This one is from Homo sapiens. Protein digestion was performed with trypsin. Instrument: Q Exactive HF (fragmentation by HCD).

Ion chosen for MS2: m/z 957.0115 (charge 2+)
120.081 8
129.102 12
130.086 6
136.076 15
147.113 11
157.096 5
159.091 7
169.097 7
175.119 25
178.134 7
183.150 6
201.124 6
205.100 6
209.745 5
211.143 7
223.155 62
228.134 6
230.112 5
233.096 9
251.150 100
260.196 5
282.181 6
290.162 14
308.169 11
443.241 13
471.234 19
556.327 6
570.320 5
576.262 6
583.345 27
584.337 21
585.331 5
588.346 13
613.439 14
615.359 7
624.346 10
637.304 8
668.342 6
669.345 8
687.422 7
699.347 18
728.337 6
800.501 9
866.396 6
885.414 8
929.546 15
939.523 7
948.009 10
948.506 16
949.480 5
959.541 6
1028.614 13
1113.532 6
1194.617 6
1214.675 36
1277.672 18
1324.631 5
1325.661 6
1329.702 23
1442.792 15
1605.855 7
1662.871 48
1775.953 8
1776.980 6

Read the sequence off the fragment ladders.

For precursor m/z 957.0115 and charge 2+: neutral mass 1912.008 Da.

Series: y; read from: C-terminus; start: water plus a proton (19.018):
y1 175.119: +156.101 = R
y 588.346: +413.227 = a gap that this step does not resolve
y 687.422: +99.076 = V
y 800.501: +113.079 = L/I
y 929.546: +129.045 = E
y 1028.614: +99.068 = V
y 1214.675: +186.061 = possibly W, or A + D, or E + G (order not shown)
y 1329.702: +115.027 = D
y 1442.792: +113.090 = L/I
y 1605.855: +163.063 = Y
y 1662.871: +57.016 = G
y 1775.953: +113.082 = L/I
Delta (MH+ - last y): 137.06 = H

b ions in order from the N-terminus, measured from a proton (1.007):
b2 251.150: +250.143 = possibly H + L/I (order not shown)
b3 308.169: +57.019 = G
b4 471.234: +163.065 = Y
b6 699.347: +228.113 = possibly D + L/I, or E + V, or M + P (order not shown)
b 885.414: +186.067 = possibly W, or A + D, or E + G (order not shown)
b 1113.532: +228.118 = possibly D + L/I, or E + V (order not shown)

These singly charged ions give only part of the sequence: HLGYLD<gap 186.067>VELV<gap 413.227>R. Read L as L or I.

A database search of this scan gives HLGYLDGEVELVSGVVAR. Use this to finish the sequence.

186.067 Da is GE, whose residues add up to 186.064.
413.227 Da is SGVVA, whose residues add up to 413.227.
Peptide mass: 1912.005 Da (calculated).

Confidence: 99%
Peak annotations:
251.150,b(2)
223.155,a(2)
1662.871,y(16)
1214.675,y(12)
175.119,y(1)
1329.702,y(13)
471.234,b(4)
699.347,b(6)
948.506,precursor-NH3 2+
929.546,y(9)
136.076,imm. Y
1442.792,y(14)
290.162,b(3)-H2O
1028.614,y(10)
588.346,y(6)
443.241,a(4)
129.102,GV-CO internal
308.169,b(3)
948.009,precursor-H2O 2+
800.501,y(8)
1775.953,y(17)
885.414,b(8)
687.422,y(7)
1605.855,y(15)
1325.661,b(12)
1113.532,b(10)
570.320,y(11)-H2O 2+
157.096,GV internal